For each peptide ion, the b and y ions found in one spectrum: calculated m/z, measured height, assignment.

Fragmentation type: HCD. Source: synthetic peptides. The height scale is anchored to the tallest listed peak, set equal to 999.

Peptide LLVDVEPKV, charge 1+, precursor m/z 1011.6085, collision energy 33
227.175 (410)(b2)  246.181 (230)(y2)  326.244 (90)(b3)  343.234 (999)(y3)  441.271 (450)(b4)  472.277 (100)(y4)
540.339 (110)(b5)  571.345 (100)(y5)  669.382 (100)(b6)  686.372 (80)(y6)  785.440 (60)(y7)  898.524 (20)(y8)

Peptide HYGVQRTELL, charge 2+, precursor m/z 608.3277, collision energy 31
132.102 (20)(y1)  245.186 (40)(y2)  301.130 (679)(b2)  358.151 (30)(b3)  371.193 (20)(b6++)  421.717 (20)(b7++)
457.219 (50)(b4)  486.238 (240)(b8++)  539.798 (30)(y9++)  542.780 (240)(b9++)  631.377 (30)(y5)  759.436 (90)(y6)
858.504 (70)(y7)  915.526 (999)(y8)  971.469 (40)(b8)  1078.589 (559)(y9)

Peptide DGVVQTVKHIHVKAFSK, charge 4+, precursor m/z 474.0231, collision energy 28
147.113 (40)(y1)  173.056 (70)(b2)  234.145 (10)(y2)  272.124 (60)(b3)  408.740 (30)(y7++)  452.250 (20)(y4)
465.614 (40)(y12+++)  508.300 (160)(y13+++)  533.811 (30)(y9++)  541.323 (999)(y14+++)  574.346 (220)(y15+++)  580.345 (30)(y5)
593.353 (120)(y16+++)  597.859 (30)(y10++)  647.393 (30)(y11++)  679.414 (20)(y6)  697.917 (170)(y12++)  761.946 (50)(y13++)
816.473 (20)(y7)

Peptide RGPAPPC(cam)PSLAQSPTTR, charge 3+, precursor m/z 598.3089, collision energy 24
175.119 (20)(y1)  237.637 (50)(y4++)  240.140 (470)(b5++)  276.167 (10)(y2)  281.153 (30)(y5++)  288.666 (300)(b6++)
345.182 (50)(y6++)  368.682 (390)(b7++)  377.214 (20)(y3)  380.701 (40)(y7++)  382.220 (569)(b4)  417.208 (60)(b8++)
437.243 (50)(y8++)  460.724 (250)(b9++)  474.267 (350)(y4)  479.272 (130)(b5)  517.266 (280)(b10++)  529.285 (999)(y10++)
552.785 (579)(b11++)  561.299 (609)(y5)  616.814 (160)(b12++)  660.330 (170)(b13++)  689.358 (679)(y6)  706.354 (130)(y13++)
736.356 (909)(b7)  760.395 (849)(y7)  873.479 (210)(y8)  920.441 (140)(b9)  960.511 (80)(y9)  1033.525 (100)(b10)
1057.564 (639)(y10)  1104.562 (70)(b11)  1217.594 (30)(y11)  1314.647 (10)(y12)

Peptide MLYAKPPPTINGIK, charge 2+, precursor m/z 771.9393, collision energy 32
147.113 (30)(y1)  245.132 (300)(b2)  317.218 (20)(y3)  408.195 (300)(b3)  420.253 (30)(y8++)  431.261 (30)(y4)
468.779 (80)(y9++)  479.232 (80)(b4)  532.827 (30)(y10++)  544.345 (20)(y5)  607.327 (20)(b5)  649.877 (20)(y12++)
704.380 (30)(b6)  742.446 (80)(y7)  839.499 (220)(y8)  936.551 (999)(y9)  1064.646 (70)(y10)  1135.683 (30)(y11)
1298.747 (20)(y12)

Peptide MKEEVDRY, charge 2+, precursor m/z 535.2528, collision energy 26
260.143 (294)(b2)  389.185 (118)(b3)  444.716 (59)(b7++)  469.733 (353)(y7++)  552.278 (118)(y4)  681.320 (235)(y5)
810.363 (999)(y6)  938.458 (118)(y7)

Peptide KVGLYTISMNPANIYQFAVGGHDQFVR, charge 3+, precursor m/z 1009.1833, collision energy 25
175.119 (160)(y1)  228.171 (40)(b2)  274.187 (40)(y2)  398.276 (120)(b4)  401.204 (40)(y6++)  421.256 (50)(y3)
429.714 (60)(y7++)  458.225 (100)(y8++)  507.759 (120)(y9++)  543.278 (60)(y10++)  549.314 (190)(y4)  554.297 (30)(b10++)
561.340 (180)(b5)  602.823 (40)(b11++)  616.812 (120)(y11++)  638.342 (70)(b12++)  662.387 (90)(b6)  664.341 (110)(y5)
680.841 (70)(y12++)  695.363 (230)(b13++)  751.905 (290)(b14++)  762.373 (150)(y13++)  775.471 (310)(b7)  801.400 (130)(y6)
818.915 (50)(y14++)  833.437 (70)(b15++)  858.422 (220)(y7)  862.503 (60)(b8)  875.937 (40)(y15++)  897.466 (110)(b16++)
911.455 (20)(y16++)  915.443 (999)(y8)  959.982 (260)(y17++)  971.001 (140)(b17++)  993.544 (140)(b9)  1006.519 (200)(b18++)
1014.512 (370)(y9)  1017.003 (190)(y18++)  1056.053 (50)(b19++)  1082.523 (100)(y19++)  1085.549 (380)(y10)  1107.587 (290)(b10)
1126.039 (420)(y20++)  1182.581 (140)(y21++)  1232.617 (340)(y11)  1233.105 (170)(y22++)  1239.118 (70)(b23++)  1275.677 (90)(b12)
1314.637 (140)(y23++)  1360.676 (210)(y12)  1376.681 (30)(b25++)  1389.719 (50)(b13)  1399.690 (90)(y25++)  1426.215 (60)(b26++)
1502.804 (120)(b14)  1523.739 (200)(y13)  1665.867 (80)(b15)  1750.866 (30)(y15)

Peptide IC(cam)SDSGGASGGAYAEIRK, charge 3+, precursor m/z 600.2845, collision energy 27
274.122 (200)(b2)  303.214 (10)(y2)  361.154 (20)(b3)  390.224 (20)(y6++)  416.298 (20)(y3)  454.253 (10)(y8++)
476.181 (20)(b4)  482.764 (30)(y9++)  526.280 (30)(y10++)  545.341 (30)(y4)  561.799 (20)(y11++)  590.309 (40)(y12++)
616.378 (50)(y5)  618.820 (100)(y13++)  662.336 (180)(y14++)  719.850 (140)(y15++)  763.366 (999)(y16++)  779.441 (60)(y6)
843.381 (390)(y17++)  850.478 (10)(y7)  907.500 (20)(y8)  964.521 (40)(y9)  1051.553 (40)(y10)